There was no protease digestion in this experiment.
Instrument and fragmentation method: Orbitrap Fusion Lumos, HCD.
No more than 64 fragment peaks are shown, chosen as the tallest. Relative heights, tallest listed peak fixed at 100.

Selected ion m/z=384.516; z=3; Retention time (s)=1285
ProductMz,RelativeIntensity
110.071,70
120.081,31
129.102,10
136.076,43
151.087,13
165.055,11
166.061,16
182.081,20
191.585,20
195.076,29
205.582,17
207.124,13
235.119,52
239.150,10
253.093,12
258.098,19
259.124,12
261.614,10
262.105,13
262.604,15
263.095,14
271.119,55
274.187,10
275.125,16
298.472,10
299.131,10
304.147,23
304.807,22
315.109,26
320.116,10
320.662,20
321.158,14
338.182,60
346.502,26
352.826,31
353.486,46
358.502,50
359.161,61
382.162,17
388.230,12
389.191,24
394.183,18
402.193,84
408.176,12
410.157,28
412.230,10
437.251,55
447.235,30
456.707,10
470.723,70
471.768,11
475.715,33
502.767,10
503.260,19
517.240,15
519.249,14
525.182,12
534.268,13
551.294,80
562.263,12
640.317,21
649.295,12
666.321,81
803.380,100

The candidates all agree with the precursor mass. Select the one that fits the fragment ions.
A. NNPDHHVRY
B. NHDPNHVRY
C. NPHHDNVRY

It is C, NPHHDNVRY.

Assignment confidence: almost certain, 99%
What each peak is:
803.380: y6
402.193: y6 2+
666.321: y5
551.294: y4
110.071: immonium H
470.723: y7 2+
338.182: y2
437.251: y3
235.119: internal-PH
136.076: immonium Y
195.076: b2-NH3
346.502: y8 3+
182.081: y1
275.125: internal-HH
519.249: y8 2+
321.158: y2-NH3
207.124: internal-PH-CO
534.268: y4-NH3
253.093: internal-HD
649.295: y5-NH3